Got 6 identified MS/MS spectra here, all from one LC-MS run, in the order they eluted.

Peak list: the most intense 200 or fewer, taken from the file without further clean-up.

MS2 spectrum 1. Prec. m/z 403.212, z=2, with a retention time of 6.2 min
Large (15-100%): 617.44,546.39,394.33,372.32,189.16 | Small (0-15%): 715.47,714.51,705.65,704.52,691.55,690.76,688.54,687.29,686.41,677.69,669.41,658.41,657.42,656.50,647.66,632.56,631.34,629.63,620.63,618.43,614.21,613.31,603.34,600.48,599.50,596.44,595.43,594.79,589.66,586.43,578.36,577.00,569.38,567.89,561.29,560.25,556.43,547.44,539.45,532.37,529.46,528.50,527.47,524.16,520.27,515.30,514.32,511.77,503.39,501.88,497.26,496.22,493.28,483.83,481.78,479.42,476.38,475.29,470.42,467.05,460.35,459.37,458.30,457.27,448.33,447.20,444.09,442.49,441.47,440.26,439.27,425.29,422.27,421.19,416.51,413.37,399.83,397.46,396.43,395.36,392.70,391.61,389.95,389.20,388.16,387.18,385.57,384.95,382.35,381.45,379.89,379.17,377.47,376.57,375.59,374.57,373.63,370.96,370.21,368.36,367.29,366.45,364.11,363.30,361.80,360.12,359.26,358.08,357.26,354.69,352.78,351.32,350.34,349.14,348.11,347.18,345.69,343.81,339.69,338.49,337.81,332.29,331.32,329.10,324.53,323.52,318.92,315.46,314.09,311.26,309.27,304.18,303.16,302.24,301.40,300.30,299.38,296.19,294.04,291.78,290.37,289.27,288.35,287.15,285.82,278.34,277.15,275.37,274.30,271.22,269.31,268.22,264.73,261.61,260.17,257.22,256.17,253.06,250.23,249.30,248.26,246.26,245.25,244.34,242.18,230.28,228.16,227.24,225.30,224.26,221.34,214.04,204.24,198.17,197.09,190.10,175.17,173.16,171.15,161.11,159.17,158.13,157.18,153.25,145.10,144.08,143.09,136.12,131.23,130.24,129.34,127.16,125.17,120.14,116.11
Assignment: TSASQGVR
Match confidence: high, 99%
Other possibilities: -
Molecular formula: C31H56N12O13
Intensity explained: 73%
Organism: Magallana gigas
Neutral mass: 804.409 Da
Explained peaks:
161.11 a2
171.15 b2-H2O
175.17 y1
189.16 b2
242.18 b3-H2O
260.17 b3
274.30 y2
300.30 y6-H2O++
309.27 y6++
331.32 y3
347.18 b4
394.33 precursor-H2O++
457.27 b5-H2O
458.30 b5-H2O isotope
459.37 y4
460.35 y4 isotope
475.29 b5
476.38 b5 isotope
546.39 y5
547.44 y5 isotope
617.44 y6
618.43 y6 isotope
631.34 b7
704.52 y7
705.65 y7 isotope

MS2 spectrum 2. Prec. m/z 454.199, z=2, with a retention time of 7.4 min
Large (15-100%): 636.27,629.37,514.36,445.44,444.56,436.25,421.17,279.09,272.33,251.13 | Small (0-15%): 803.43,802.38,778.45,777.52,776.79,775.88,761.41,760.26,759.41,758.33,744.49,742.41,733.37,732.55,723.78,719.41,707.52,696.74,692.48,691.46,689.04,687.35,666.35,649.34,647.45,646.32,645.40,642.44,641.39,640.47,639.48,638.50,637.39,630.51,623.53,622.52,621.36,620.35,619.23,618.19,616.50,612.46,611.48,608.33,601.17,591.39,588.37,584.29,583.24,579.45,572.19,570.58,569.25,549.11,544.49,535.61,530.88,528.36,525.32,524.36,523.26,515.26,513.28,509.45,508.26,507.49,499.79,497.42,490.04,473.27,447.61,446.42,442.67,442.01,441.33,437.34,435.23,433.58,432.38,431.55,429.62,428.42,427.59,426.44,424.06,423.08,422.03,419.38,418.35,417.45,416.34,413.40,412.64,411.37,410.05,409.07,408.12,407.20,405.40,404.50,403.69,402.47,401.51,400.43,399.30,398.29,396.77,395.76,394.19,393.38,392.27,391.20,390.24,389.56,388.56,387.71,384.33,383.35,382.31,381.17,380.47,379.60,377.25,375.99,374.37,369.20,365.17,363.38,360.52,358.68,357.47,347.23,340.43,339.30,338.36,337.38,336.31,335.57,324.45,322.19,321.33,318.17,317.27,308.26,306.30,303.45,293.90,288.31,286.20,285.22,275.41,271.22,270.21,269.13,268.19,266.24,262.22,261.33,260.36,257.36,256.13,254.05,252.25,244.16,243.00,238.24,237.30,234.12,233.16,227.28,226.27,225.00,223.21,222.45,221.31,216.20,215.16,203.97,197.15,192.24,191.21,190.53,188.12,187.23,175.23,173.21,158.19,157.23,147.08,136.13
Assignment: DYDNQPR
Match confidence: high, 99%
Other possibilities: -
Molecular formula: C37H54N12O15
Intensity explained: 47%
Neutral mass: 906.383 Da
Explained peaks:
175.23 y1
251.13 a2
272.33 y2
279.09 b2
394.19 b3
400.43 y3
401.51 y3 isotope
445.44 precursor-H2O++
508.26 b4
509.45 b4 isotope
514.36 y4
515.26 y4 isotope
619.23 b5-NH3
620.35 b5-NH3 isotope
629.37 y5
630.51 y5 isotope
636.27 b5
637.39 b5 isotope

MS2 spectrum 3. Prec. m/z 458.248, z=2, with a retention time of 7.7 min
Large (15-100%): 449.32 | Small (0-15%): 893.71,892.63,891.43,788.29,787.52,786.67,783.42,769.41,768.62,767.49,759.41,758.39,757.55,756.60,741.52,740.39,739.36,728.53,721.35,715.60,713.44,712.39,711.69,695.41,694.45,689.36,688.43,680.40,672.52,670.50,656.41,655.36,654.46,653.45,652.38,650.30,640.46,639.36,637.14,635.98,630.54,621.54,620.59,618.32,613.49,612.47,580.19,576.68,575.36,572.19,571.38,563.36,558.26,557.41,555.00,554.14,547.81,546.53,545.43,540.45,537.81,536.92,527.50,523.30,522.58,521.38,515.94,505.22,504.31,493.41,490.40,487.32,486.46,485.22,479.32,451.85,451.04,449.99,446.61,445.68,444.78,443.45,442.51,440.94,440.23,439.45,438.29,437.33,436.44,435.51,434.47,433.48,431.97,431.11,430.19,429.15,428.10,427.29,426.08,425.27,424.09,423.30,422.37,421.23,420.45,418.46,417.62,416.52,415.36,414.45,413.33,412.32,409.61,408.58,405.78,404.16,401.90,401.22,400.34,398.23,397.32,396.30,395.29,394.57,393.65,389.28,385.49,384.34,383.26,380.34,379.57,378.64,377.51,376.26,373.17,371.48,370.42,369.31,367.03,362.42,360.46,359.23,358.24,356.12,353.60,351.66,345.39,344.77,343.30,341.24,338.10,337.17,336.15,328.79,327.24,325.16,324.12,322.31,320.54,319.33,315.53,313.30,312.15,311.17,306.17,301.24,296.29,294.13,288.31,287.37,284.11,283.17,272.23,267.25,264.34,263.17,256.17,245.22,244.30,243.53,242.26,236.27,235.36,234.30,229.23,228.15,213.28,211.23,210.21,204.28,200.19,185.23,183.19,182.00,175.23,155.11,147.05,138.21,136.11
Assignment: QVLAQGDGK
Match confidence: high, 99%
Other possibilities: -
Molecular formula: C38H66N12O14
Intensity explained: 66%
Neutral mass: 914.481 Da
Explained peaks:
324.12 b3-NH3
344.77 y7++
376.26 y4
395.29 b4-NH3
396.30 b4-NH3 isotope
449.32 precursor-H2O++
504.31 y5
505.22 y5 isotope
523.30 b5-NH3
575.36 y6
688.43 y7
689.36 y7 isotope

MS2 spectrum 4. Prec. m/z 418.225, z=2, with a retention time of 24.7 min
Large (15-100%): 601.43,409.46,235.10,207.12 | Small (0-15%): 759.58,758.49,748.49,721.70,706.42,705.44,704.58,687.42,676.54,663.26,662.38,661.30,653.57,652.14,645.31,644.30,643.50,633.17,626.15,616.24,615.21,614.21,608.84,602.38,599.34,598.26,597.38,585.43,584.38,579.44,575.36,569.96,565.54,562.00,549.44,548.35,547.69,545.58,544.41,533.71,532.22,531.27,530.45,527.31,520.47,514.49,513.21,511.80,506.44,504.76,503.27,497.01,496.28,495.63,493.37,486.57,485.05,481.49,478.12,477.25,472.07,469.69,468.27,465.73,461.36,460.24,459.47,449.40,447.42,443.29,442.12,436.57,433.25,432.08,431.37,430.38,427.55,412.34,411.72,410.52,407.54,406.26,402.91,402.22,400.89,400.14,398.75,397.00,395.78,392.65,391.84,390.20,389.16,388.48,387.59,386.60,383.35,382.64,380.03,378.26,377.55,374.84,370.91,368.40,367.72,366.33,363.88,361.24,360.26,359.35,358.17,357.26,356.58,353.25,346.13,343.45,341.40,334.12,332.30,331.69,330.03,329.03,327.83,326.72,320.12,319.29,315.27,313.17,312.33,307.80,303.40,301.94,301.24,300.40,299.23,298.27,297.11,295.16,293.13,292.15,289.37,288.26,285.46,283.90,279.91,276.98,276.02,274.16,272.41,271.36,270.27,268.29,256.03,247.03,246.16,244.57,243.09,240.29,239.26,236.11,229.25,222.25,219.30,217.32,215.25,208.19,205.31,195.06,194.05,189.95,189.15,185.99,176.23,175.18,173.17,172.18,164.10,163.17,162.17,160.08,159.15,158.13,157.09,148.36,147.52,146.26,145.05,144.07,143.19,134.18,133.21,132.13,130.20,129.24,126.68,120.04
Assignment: SFGNAAIR
Match confidence: high, 99%
Other possibilities: -
Molecular formula: C36H58N12O11
Intensity explained: 90%
Neutral mass: 834.435 Da
Explained peaks:
175.18 y1
207.12 a2
235.10 b2
288.26 y2
292.15 b3
359.35 y3
360.26 y3 isotope
374.84 y7++
406.26 b4
409.46 precursor-H2O++
430.38 y4
431.37 y4 isotope
460.24 b5-NH3
461.36 b5-NH3 isotope
477.25 b5
478.12 b5 isotope
531.27 b6-NH3
532.22 b6-NH3 isotope
544.41 y5
545.58 y5 isotope
584.38 y6-NH3
585.43 y6-NH3 isotope
601.43 y6
602.38 y6 isotope
644.30 b7-NH3
645.31 b7-NH3 isotope
661.30 b7
662.38 b7 isotope

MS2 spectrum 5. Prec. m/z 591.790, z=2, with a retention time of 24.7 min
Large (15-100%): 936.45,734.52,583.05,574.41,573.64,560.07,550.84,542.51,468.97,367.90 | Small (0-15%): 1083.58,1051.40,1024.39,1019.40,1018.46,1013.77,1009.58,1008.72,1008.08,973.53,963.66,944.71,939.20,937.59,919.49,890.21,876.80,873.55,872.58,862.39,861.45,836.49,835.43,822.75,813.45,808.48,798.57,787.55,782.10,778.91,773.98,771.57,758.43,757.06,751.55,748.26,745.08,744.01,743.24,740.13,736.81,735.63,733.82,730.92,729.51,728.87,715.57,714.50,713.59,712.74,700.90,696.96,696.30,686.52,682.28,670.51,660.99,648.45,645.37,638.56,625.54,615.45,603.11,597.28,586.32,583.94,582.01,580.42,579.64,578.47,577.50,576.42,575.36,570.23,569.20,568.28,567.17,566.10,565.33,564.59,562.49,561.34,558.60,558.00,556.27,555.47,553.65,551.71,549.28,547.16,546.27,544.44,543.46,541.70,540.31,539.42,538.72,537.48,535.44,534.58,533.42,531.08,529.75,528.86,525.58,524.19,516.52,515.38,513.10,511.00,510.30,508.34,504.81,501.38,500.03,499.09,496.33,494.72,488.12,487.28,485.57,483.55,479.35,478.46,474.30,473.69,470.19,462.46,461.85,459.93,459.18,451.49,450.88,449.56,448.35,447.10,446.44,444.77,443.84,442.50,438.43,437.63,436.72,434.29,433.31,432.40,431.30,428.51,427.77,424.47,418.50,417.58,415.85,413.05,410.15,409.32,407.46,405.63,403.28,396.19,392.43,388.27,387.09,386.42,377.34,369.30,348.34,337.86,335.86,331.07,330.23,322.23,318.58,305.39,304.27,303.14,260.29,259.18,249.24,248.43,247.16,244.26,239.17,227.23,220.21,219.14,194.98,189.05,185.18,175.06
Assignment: VFTTHQM[+15.9949]FR
Match confidence: high, 99%
Other possibilities: -
Molecular formula: C53H79N15O14S
Intensity explained: 45%
Organism: Magallana gigas
Neutral mass: 1181.565 Da
Explained peaks:
219.14 a2
247.16 b2
322.23 y2
348.34 b3
367.90 y5++
418.50 y6++
431.30 b4-H2O
432.40 b4-H2O isotope
459.93 y7-H2O++
468.97 y7++ or y3
533.42 y8-H2O++
542.51 y8++
568.28 b5-H2O
583.05 precursor-H2O++
597.28 y4
714.50 b6
715.57 b6 isotope
734.52 y5
735.63 y5 isotope
835.43 y6
836.49 y6 isotope
936.45 y7
937.59 y7 isotope

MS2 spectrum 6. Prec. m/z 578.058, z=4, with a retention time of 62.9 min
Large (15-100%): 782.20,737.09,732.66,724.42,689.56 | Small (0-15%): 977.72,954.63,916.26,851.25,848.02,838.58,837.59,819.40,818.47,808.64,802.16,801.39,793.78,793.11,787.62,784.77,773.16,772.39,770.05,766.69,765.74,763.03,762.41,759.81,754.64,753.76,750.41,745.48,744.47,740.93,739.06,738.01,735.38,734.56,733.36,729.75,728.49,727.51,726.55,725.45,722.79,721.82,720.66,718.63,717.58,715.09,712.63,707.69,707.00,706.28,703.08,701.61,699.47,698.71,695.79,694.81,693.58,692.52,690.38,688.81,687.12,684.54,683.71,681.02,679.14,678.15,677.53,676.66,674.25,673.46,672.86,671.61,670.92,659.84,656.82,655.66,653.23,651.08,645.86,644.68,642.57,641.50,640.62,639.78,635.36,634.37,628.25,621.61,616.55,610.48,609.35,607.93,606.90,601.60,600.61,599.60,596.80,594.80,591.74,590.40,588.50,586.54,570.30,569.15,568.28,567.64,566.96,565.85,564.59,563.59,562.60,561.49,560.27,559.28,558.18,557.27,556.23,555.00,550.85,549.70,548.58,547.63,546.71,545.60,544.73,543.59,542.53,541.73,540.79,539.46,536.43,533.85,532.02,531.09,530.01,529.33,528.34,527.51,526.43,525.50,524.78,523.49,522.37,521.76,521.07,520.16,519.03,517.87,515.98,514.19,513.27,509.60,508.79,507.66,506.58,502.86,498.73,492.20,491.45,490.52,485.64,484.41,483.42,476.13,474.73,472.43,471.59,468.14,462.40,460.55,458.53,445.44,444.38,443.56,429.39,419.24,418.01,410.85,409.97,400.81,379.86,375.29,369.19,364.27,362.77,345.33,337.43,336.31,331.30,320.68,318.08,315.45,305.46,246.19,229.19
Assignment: KINKFIGLQEDDAIDSFVEK
Match confidence: high, 99%
Other possibilities: -
Molecular formula: C104H165N25O34
Intensity explained: 29%
Neutral mass: 2308.203 Da
Explained peaks:
419.24 y7++
529.33 b14+++
609.35 y5
610.48 y5 isotope
689.56 y12-H2O++
698.71 y12++
701.61 b12++
724.42 y6
725.45 y6 isotope
726.55 b6-H2O
727.51 b6-NH3
728.49 b6-NH3 isotope
737.09 b13++

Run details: Species sampled: Magallana gigas. Recorded for this sample: material: gill mitochondria. Protein cleavage by trypsin. The technique used to fragment the peptides was CID. Low-resolution MS/MS; allow 0.5 m/z on fragment masses.